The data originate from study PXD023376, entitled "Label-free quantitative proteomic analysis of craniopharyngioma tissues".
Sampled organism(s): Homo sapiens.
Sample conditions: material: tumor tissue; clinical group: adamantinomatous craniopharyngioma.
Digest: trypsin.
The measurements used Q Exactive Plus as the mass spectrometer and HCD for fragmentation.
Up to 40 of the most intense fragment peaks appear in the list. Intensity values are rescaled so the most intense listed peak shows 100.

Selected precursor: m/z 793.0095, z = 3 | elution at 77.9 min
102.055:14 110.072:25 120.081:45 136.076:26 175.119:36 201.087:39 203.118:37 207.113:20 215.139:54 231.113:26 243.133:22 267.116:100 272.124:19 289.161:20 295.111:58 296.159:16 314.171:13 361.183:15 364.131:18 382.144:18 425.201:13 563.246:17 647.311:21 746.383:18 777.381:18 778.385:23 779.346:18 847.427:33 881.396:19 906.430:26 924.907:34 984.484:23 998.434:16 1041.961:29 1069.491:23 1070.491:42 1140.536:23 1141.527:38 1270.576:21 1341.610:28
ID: M(+15.99)FSFSGFDS(+27.99)TNQHTVQTENR
Estimated confidence: 0.55
Runners-up: M(+15.99)FSFSGFDST(+27.99)NQHTVQTENR (confidence 0.25)
Localization is not certain.
Species: Homo sapiens; Precursor neutral mass: 2376.007 Da
Peak annotations under the best match: 175.119: y1 | 289.161: y2 | 647.311: y5 | 746.383: y6 | 847.427: y7 | 984.484: y8 | 779.346: y13^2 | 881.396: y15^2 | 924.907: y16^2 | 998.434: y17^2 | 1041.961: y18^2 | 295.111: b2 | 382.144: b3 | 231.113: b2-64 | 364.131: b3-18 | 267.116: a2 | 102.055: immonium E | 110.072: immonium H | 120.081: immonium F